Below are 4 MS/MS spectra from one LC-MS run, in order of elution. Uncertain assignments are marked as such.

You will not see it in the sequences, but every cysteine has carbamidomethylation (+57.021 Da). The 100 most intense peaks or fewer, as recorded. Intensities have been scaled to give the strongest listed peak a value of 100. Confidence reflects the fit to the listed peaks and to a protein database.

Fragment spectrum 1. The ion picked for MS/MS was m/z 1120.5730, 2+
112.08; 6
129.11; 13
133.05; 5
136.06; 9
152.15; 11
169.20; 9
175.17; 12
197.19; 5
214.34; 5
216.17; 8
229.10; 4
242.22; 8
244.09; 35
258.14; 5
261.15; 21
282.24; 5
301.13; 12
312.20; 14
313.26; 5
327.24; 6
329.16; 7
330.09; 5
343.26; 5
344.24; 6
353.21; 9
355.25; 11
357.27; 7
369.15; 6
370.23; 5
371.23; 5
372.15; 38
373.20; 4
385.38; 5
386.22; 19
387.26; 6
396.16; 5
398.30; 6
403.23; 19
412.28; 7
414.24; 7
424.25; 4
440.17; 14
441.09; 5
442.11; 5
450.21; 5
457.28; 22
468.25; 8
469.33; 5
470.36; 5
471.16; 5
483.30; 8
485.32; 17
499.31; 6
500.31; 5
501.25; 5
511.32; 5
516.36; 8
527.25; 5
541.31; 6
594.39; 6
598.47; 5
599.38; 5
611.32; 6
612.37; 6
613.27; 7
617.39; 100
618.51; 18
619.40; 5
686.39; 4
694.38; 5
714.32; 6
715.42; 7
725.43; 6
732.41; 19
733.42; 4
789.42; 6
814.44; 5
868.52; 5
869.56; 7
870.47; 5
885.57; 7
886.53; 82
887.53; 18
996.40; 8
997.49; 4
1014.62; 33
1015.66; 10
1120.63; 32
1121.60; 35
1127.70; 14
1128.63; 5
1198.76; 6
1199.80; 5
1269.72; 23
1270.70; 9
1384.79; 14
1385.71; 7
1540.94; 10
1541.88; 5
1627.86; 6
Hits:
#1 AGDQIQSGVDAAIKPGN[Deamidated]TLPMR [98%]
Matched peaks: [(129.11, "b2"), (175.17, "y1"), (216.17, "a3"), (244.09, "b3"), (344.24, "a4"), (355.25, "b4-NH3"), (372.15, "b4"), (373.20, "b4 iso1"), (386.22, "y3-NH3"), (387.26, "y3-NH3 iso1"), (403.23, "y3"), (457.28, "a5"), (468.25, "b5-NH3"), (485.32, "b5"), (499.31, "y4-NH3"), (516.36, "y4"), (613.27, "b6"), (617.39, "y5"), (618.51, "y5 iso1"), (714.32, "y6-H2O"), (715.42, "y6-NH3"), (732.41, "y6"), (733.42, "y6 iso1"), (789.42, "y7"), (814.44, "y16^2"), (868.52, "y8-H2O"), (886.53, "y8"), (887.53, "y8 iso1"), (1014.62, "y9"), (1015.66, "y9 iso1"), (1127.70, "y10"), (1128.63, "y10 iso1"), (1198.76, "y11"), (1199.80, "y11 iso1"), (1269.72, "y12"), (1270.70, "y12 iso1"), (1384.79, "y13"), (1385.71, "y13 iso1"), (1540.94, "y15"), (1541.88, "y15 iso1"), (1627.86, "y16")]

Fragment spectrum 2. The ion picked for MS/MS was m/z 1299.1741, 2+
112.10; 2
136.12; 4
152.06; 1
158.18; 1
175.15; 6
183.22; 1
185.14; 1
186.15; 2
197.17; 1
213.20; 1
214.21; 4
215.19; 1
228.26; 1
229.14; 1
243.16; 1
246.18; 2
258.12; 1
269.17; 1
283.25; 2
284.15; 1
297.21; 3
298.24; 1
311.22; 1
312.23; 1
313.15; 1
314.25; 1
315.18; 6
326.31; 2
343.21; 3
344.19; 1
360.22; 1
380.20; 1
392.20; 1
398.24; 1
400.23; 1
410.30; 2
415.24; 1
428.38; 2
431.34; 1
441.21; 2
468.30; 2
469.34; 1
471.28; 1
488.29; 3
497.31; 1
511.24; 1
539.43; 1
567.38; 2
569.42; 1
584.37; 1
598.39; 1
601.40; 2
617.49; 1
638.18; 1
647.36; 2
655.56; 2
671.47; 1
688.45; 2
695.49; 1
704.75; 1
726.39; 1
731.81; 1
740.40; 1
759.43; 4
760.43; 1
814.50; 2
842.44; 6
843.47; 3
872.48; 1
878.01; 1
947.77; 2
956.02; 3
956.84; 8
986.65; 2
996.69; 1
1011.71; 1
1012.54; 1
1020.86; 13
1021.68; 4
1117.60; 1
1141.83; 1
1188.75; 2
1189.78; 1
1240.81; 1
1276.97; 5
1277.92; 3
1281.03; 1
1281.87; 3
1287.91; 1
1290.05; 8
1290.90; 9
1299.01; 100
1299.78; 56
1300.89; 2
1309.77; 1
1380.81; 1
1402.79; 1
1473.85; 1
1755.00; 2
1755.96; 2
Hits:
#1 VNTIEERPGGAANVAMNIASLGANAR selected as M+1 [99%]
Matched peaks: [(175.15, "y1"), (186.15, "a2"), (197.17, "b2-NH3"), (214.21, "b2"), (228.26, "y2-H2O"), (229.14, "y2-NH3"), (246.18, "y2"), (297.21, "b3-H2O"), (315.18, "b3"), (343.21, "y3-NH3"), (360.22, "y3"), (400.23, "a4"), (410.30, "b4-H2O"), (428.38, "b4"), (431.34, "y4"), (471.28, "y5-NH3"), (488.29, "y5"), (584.37, "y6-NH3"), (601.40, "y6"), (655.56, "b13^2"), (688.45, "y7"), (740.40, "b15^2"), (759.43, "y8"), (760.43, "y8 iso1"), (814.50, "a7"), (842.44, "b7"), (843.47, "b7 iso1"), (872.48, "y9"), (878.01, "y19^2"), (956.02, "y20^2"), (986.65, "y10"), (996.69, "b9"), (1020.86, "y21^2"), (1117.60, "y11"), (1141.83, "y23^2"), (1188.75, "y12"), (1189.78, "y12 iso1"), (1290.05, "prec-H2O^2"), (1309.77, "b13"), (1755.00, "y19"), (1755.96, "y19 iso1")]

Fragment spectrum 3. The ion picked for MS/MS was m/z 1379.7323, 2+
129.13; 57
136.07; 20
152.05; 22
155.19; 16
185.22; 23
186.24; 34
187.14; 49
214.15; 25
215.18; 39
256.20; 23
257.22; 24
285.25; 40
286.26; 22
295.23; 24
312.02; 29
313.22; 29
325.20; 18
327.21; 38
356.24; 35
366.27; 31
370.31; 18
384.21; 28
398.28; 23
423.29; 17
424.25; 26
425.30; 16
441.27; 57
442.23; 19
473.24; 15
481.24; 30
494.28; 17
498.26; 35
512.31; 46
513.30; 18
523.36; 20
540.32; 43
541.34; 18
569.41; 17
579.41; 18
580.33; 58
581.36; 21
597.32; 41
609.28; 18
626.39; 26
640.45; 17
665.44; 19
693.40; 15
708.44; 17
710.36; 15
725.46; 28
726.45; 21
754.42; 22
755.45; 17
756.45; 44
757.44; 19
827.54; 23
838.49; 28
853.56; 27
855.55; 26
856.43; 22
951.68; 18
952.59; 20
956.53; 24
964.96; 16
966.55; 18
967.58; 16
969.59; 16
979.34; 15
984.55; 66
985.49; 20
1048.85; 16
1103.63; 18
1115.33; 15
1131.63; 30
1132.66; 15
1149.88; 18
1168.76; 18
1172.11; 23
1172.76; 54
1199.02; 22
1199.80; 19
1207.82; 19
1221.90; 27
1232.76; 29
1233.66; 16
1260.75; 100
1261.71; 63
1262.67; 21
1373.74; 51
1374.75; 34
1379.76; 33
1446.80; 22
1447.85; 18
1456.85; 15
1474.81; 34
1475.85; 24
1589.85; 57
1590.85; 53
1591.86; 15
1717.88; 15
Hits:
#1 TLAEGQRVEFEITN[Deamidated]GAKGPSAANVIAL selected as M+1 [85%]
Matched peaks: [(185.22, "y2-H2O"), (187.14, "a2"), (215.18, "b2"), (286.26, "b3"), (398.28, "y4-NH3 or b4-NH3"), (512.31, "y5-NH3"), (513.30, "y5-NH3 iso1"), (756.45, "b7"), (757.44, "b7 iso1"), (827.54, "a8"), (838.49, "b8-NH3 or y9-NH3"), (855.55, "y9 or b8"), (956.53, "a9"), (966.55, "b9-H2O"), (984.55, "b9"), (985.49, "b9 iso1"), (1103.63, "a10"), (1131.63, "b10"), (1132.66, "b10 iso1"), (1168.76, "y13"), (1172.11, "y23^2 or b23^2"), (1232.76, "a11"), (1260.75, "b11"), (1261.71, "b11 iso1"), (1373.74, "b12"), (1374.75, "b12 iso1"), (1446.80, "a13"), (1456.85, "b13-H2O"), (1474.81, "b13"), (1475.85, "b13 iso1"), (1589.85, "b14"), (1590.85, "b14 iso1"), (1717.88, "b16")]

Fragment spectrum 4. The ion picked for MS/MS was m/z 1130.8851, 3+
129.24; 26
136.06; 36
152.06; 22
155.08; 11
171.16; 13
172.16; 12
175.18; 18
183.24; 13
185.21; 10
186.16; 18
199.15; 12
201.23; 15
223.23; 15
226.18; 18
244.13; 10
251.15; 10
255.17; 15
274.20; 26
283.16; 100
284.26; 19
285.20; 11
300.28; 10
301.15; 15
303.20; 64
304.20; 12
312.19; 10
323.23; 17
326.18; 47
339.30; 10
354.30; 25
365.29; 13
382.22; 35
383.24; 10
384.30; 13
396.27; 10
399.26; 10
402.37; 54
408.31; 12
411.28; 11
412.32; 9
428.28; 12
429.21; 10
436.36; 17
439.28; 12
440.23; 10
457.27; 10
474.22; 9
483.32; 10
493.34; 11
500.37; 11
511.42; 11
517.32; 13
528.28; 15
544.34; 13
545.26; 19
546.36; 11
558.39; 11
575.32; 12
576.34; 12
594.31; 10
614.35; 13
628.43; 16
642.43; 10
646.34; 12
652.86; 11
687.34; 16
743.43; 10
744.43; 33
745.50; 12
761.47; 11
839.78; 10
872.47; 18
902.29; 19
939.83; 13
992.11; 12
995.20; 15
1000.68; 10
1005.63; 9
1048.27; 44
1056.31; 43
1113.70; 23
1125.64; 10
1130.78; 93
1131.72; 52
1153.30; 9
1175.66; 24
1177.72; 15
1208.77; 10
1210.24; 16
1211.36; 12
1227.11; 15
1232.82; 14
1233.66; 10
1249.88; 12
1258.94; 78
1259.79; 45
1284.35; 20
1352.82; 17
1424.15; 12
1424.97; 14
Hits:
#1 DIPGQVYTPPQLGTYYYAFNTQKGPTADQR selected as M+1 [60%]
#2 DIPGQVYTPPQLGTYYYAFN[Deamidated]TQKGPTADQR [15%]
Either deamidation, or the instrument picked a heavier isotope.
Matched peaks, assuming the first: [(136.06, "imm(Y)"), (175.18, "y1"), (201.23, "a2"), (303.20, "y2"), (326.18, "b3"), (365.29, "b4-H2O"), (493.34, "b5-H2O"), (511.42, "b5"), (687.34, "y6"), (744.43, "y7"), (745.50, "y7 iso1"), (872.47, "y8"), (1000.68, "y9"), (1210.24, "y21^2"), (1258.94, "y22^2")]

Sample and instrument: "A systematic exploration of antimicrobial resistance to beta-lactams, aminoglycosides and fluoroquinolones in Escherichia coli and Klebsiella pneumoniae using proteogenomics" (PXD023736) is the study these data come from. Material from Escherichia coli was analysed. Recorded for this sample: material: cell pellet; medium: Mueller-Hinton II broth; time: overnight culture. The proteins had been digested by trypsin. Instrument: Orbitrap Fusion Lumos (fragmentation by HCD). MS2 resolution: low (0.5 m/z tolerance).